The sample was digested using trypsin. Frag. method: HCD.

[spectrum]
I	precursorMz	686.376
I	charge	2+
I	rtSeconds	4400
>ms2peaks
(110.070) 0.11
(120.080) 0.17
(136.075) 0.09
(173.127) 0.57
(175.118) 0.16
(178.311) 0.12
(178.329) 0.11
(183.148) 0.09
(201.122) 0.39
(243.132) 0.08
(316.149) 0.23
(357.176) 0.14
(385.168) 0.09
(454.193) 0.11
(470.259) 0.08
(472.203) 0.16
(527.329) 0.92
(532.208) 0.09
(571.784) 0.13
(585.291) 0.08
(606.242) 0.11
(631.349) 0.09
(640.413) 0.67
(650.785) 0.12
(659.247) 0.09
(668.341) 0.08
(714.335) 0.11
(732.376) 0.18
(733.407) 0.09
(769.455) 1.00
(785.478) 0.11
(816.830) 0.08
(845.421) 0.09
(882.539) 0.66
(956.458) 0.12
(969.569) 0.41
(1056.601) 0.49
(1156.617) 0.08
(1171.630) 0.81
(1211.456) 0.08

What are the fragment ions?
175.118 (y1), 527.329 (y5), 640.413 (y6), 769.455 (y7), 882.539 (y8), 969.569 (y9), 1056.601 (y10), 1171.630 (y11), 201.122 (b2), 316.149 (b3), 845.421 (b8), 385.168 (b4-H2O), 472.203 (b5-H2O), 585.291 (b6-H2O), 714.335 (b7-H2O), 173.127 (a2), 243.132 (int(LE))

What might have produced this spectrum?
SLDSSLELPALAR - near certain

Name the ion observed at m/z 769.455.
That's y7 at m/z 769.455, in other words the last 7 residues (ELPALAR), charge 1+.

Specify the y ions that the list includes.
y1, y5, y6, y7, y8, y9, y10 and y11.

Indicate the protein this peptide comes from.
Uncharacterized protein (AAT19DRAFT_9818, A0A2T0A144, Rhodotorula toruloides), residues 905 to 917.